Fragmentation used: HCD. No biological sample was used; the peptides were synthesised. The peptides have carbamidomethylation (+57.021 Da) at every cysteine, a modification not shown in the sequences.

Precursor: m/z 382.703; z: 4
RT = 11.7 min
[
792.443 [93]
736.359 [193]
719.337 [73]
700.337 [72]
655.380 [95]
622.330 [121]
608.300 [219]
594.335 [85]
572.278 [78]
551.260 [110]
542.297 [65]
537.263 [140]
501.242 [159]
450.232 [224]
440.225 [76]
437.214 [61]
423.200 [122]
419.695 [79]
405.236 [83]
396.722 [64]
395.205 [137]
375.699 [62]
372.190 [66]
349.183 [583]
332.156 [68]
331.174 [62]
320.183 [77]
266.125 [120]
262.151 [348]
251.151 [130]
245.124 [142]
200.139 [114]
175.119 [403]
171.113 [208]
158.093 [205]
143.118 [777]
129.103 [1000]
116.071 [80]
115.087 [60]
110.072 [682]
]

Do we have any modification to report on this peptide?
The answer is no.

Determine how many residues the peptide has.
Length: 15 residues.

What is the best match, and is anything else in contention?
1. AVAKGDLHQASTSSR (confidence 99%)

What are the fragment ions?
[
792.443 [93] [b8]
736.359 [193] [y7]
719.337 [73] [y7-NH3]
700.337 [72] [?]
655.380 [95] [b7]
622.330 [121] [?]
608.300 [219] [y6]
594.335 [85] [?]
572.278 [78] [?]
551.260 [110] [?]
542.297 [65] [b6]
537.263 [140] [y5]
501.242 [159] [?]
450.232 [224] [y4]
440.225 [76] [?]
437.214 [61] [y8 2+]
423.200 [122] [internal-GDLH]
419.695 [79] [?]
405.236 [83] [?]
396.722 [64] [b8 2+]
395.205 [137] [?]
375.699 [62] [?]
372.190 [66] [internal-AKGD]
349.183 [583] [y3]
332.156 [68] [y3-NH3]
331.174 [62] [y3-H2O]
320.183 [77] [?]
266.125 [120] [internal-HQ]
262.151 [348] [y2]
251.151 [130] [internal-LH]
245.124 [142] [y2-NH3]
200.139 [114] [internal-AK]
175.119 [403] [y1]
171.113 [208] [b2]
158.093 [205] [y1-NH3]
143.118 [777] [a2]
129.103 [1000] [?]
116.071 [80] [?]
115.087 [60] [?]
110.072 [682] [H immonium]
]

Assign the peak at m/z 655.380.
m/z 655.380 is assigned as b7, that is, the first 7 residues (AVAKGDL), charge 1+.

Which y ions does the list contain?
y1, y2, y3, y4, y5, y6, y7 and y8.

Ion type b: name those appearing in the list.
b2, b6, b7 and b8.